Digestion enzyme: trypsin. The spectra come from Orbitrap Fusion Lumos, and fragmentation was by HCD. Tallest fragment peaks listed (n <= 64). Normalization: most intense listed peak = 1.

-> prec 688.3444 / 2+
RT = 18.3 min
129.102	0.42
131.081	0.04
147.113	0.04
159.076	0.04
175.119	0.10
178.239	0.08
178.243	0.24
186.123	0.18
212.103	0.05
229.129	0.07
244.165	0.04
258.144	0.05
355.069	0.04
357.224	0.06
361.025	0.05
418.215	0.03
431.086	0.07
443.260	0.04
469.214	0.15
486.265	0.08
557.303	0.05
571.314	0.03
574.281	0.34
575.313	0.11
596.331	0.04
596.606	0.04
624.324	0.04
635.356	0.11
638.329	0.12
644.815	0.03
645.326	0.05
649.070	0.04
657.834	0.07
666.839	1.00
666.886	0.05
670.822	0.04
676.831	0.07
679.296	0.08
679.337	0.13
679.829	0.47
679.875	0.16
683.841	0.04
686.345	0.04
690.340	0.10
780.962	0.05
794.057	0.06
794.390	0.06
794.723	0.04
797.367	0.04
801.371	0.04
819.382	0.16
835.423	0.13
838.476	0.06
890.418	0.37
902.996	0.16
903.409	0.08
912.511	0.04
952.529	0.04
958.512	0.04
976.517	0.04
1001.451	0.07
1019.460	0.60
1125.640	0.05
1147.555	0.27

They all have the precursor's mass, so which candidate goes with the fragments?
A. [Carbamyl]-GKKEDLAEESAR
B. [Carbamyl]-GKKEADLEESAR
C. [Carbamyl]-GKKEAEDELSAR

Option C.

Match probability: 85%
Fragment matches:
SA-CO internal	131.081
SA internal	159.076
y1	175.119
b2-NH3	212.103
b2	229.129
KE internal	258.144
b3	357.224
b4	486.265
b5	557.303
y10^2+	574.281
y5	575.313
y11^2+	638.329
p-H2O^2+	679.337
p-NH3^2+	679.829
b6	686.345
y6	690.340
b7	801.371
y7	819.382
y8	890.418
y9-H2O	1001.451
y9	1019.460
y10	1147.555